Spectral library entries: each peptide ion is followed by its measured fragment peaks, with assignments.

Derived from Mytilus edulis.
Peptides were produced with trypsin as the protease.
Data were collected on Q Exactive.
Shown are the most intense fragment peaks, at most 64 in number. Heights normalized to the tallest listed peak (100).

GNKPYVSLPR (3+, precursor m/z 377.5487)
[84.081, 27] imm. K-NH3
[86.097, 38] imm. L/I
[87.055, 5] imm. N
[88.039, 5]
[110.071, 6]
[112.087, 4] imm. R-NH3
[113.071, 3]
[115.087, 9]
[116.070, 3]
[120.081, 6]
[127.050, 6]
[129.102, 22]
[136.075, 21] imm. Y
[138.055, 3]
[140.081, 7]
[141.066, 4]
[147.113, 3]
[158.092, 16] y1-NH3
[172.071, 4] b2
[173.128, 18] int(SL-CO)
[175.118, 33] y1
[183.149, 4]
[186.087, 6]
[200.139, 6]
[201.123, 4] int(SL)
[212.139, 4]
[226.118, 8]
[233.128, 12] int(PY-CO)
[247.144, 3]
[255.145, 37] y2-NH3
[258.133, 3]
[261.123, 13] int(PY)
[265.130, 3]
[266.647, 7]
[272.171, 54] y2
[282.155, 4] b3-H2O
[283.138, 8] b3-NH3
[285.119, 6]
[285.157, 4]
[293.670, 8]
[300.165, 5] b3
[316.181, 5]
[360.192, 4] int(PYV)
[368.228, 6] y3-NH3
[380.192, 6] b4-NH3
[385.255, 30] y3
[389.218, 7] int(KPY)
[397.218, 4] b4
[401.178, 4]
[445.218, 3]
[463.229, 4]
[472.287, 100] y4
[498.339, 8]
[515.260, 5]
[527.245, 3]
[532.287, 3] a5
[542.272, 5] b5-H2O
[543.254, 7] b5-NH3
[560.281, 17] b5
[569.376, 18]
[571.354, 12] y5
[650.398, 5]
[734.417, 4] y6
[831.470, 6] y7
Estimated probability: 99%

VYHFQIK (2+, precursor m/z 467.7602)
[69.070, 5]
[70.066, 29]
[72.081, 56] imm. V
[74.061, 5]
[84.045, 17] imm. Q-NH3
[84.081, 55] imm. K-NH3
[86.097, 100] imm. L/I
[87.055, 8]
[88.040, 9]
[101.071, 8] imm. Q
[102.055, 11]
[104.053, 5]
[110.071, 68] imm. H
[115.087, 8]
[120.081, 14] imm. F
[129.102, 50] y1-H2O
[130.086, 25] y1-NH3
[136.076, 75] imm. Y
[141.102, 6]
[143.081, 5]
[143.118, 14]
[147.113, 36] y1
[155.117, 6]
[158.092, 5]
[166.061, 6]
[169.133, 4]
[171.112, 5]
[173.128, 6]
[175.119, 11]
[183.113, 8]
[197.128, 4]
[200.139, 18]
[228.133, 5]
[234.123, 4]
[235.143, 22] a2
[246.156, 24]
[251.149, 11]
[257.139, 5] int(HF-CO)
[260.197, 10] y2
[273.134, 4] int(YH-CO)
[276.133, 12] int(FQ)
[285.135, 13] int(HF)
[288.202, 5]
[301.129, 10] int(YH)
[324.167, 8]
[336.694, 34] y5(2+)
[361.184, 5]
[370.243, 7] y3-H2O
[371.228, 6] y3-NH3
[382.186, 4] b3-H2O
[388.258, 8] y3
[395.182, 16]
[400.198, 10] b3
[404.250, 4]
[413.193, 11] int(HFQ)
[418.224, 13] y6(2+)
[490.225, 4]
[513.317, 6]
[526.275, 7] int(HFQI)
[535.324, 20] y4
[644.368, 4]
[672.383, 18] y5
[807.431, 5]
[923.385, 5]
Estimated probability: 99%